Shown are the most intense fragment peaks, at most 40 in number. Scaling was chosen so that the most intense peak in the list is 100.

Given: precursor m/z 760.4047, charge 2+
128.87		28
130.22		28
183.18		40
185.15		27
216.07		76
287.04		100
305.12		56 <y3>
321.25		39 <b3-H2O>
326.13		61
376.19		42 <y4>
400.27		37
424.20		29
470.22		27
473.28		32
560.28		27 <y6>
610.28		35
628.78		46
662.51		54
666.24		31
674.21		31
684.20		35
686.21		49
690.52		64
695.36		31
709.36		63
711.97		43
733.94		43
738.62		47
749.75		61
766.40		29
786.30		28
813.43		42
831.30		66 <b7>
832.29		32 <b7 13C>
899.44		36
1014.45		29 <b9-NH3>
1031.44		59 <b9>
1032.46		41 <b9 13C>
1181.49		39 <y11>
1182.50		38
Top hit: KPIDFTEEAIASAK (prob. 0.90)
Modifications: none | Molecular formula: C68H110N16O23 | Error: +1.2 ppm | Matched intensity: 25% | Protein match: Cysteine--tRNA ligase (cysS, Q10XJ9) | Taxon: Trichodesmium erythraeum | Observed mass: 1518.795 Da

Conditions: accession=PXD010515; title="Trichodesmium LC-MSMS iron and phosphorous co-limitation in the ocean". The sample was taken from Trichodesmium erythraeum IMS101. The sample: strain: IMS101. The sample was digested using trypsin. The instrument was Orbitrap Fusion. The fragment scans are low resolution (about ±0.5 m/z).